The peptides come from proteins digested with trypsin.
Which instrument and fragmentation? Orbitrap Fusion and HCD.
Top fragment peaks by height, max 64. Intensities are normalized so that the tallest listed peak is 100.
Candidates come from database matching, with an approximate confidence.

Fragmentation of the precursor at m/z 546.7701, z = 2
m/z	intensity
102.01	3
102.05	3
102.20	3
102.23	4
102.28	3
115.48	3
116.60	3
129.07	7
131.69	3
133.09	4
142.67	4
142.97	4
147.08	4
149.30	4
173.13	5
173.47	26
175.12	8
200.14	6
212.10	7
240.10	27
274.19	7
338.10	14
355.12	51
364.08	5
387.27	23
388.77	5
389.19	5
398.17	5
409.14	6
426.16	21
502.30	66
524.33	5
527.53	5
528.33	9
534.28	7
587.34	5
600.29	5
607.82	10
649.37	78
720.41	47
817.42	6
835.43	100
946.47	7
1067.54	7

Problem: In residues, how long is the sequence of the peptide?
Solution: 9 amino acid residues.

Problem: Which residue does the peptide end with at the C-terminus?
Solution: Arginine, R.

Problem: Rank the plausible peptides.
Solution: EQDAFDLVR
Conf.: near certain, 99%
Next best: none

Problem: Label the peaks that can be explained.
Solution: 102.05: a1; 175.12: y1; 240.10: b2-H2O; 274.19: y2; 355.12: b3-H2O; 387.27: y3; 426.16: b4-H2O; 502.30: y4; 649.37: y5; 720.41: y6; 817.42: y7-H2O; 835.43: y7; 946.47: y8-NH3